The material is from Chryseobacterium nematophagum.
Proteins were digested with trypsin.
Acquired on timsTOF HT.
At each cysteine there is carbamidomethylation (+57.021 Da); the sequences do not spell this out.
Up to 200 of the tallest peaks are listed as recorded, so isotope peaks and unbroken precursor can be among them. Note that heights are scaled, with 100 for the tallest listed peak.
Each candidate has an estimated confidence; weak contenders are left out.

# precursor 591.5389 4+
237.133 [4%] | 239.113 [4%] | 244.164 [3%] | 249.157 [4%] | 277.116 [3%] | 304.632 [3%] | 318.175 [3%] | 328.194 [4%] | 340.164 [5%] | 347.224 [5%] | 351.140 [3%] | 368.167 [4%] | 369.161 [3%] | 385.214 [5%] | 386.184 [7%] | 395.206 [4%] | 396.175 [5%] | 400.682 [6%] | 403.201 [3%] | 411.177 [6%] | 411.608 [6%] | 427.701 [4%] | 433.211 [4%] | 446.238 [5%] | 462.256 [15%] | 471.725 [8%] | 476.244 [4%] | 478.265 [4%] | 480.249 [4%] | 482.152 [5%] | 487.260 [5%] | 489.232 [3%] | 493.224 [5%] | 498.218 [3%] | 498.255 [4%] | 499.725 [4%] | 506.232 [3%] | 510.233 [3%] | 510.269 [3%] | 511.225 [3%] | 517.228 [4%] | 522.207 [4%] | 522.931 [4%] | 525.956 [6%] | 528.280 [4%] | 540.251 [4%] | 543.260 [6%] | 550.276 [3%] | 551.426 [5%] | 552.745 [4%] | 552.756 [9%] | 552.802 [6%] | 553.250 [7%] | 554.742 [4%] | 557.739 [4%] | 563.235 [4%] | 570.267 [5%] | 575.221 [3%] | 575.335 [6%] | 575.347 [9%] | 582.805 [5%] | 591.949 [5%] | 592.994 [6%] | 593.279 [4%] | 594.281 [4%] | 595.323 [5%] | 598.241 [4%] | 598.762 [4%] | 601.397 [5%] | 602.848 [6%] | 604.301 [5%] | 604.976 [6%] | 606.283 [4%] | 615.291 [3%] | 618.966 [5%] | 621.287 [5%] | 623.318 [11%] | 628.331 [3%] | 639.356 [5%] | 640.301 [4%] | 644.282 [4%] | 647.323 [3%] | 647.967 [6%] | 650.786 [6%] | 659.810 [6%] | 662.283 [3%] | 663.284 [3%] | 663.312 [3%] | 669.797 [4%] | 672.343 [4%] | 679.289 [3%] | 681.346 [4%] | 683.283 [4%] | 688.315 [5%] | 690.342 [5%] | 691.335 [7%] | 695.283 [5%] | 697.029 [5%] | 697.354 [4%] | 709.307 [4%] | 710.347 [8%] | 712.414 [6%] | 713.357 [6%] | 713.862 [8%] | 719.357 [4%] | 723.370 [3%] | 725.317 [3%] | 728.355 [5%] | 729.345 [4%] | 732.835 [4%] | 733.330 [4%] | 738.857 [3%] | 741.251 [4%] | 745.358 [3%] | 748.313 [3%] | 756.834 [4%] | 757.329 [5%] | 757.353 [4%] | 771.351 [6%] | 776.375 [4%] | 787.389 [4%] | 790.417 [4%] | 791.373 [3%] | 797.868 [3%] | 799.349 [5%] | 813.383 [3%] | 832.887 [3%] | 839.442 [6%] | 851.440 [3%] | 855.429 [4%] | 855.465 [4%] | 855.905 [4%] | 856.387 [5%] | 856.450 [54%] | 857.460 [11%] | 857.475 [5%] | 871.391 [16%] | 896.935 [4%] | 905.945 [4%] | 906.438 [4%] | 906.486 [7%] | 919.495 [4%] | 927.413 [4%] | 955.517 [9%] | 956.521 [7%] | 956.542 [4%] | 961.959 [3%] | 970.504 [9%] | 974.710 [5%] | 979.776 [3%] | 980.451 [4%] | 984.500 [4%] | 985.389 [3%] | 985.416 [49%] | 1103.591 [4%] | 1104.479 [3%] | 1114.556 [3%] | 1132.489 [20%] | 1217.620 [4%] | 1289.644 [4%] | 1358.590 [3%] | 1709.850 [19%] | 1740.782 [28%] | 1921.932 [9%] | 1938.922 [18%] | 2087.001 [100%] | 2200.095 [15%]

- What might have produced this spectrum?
  YIFETHFHADFVSGHLDLSK (99%)

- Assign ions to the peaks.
  a2 at 249.157, y3 at 347.224, y7(2+) at 385.214, int. THF at 386.184, int. SGHL at 395.206, int. ADFV at 433.211, y4 at 462.256, y9(2+) at 478.265, y5 at 575.335, y16(3+) at 604.301, y17(3+) at 647.323, y13(2+) at 713.357, y13(2+) iso1 at 713.862, b12-H2O(2+) at 745.358, b6 at 791.373, b13(2+) at 797.868, y8-NH3 at 839.442, y15(2+) at 855.429, y8 at 856.450, y8 iso1 at 857.460, y16-H2O(2+) at 896.935, y16(2+) at 905.945, y9 at 955.517, y9 iso1 at 956.521, y17-NH3(2+) at 961.959, y11 at 1217.620, y15 at 1709.850, y17-H2O at 1921.932, y18 at 2087.001, y19 at 2200.095

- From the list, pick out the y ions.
  y3, y4, y5, y7, y8, y9, y11, y13, y15, y16, y17, y18 and y19.

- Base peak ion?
  m/z: 2087.001 | Ion: y18 | Description: the last 18 residues (FETHFHADFVSGHLDLSK), charge 1+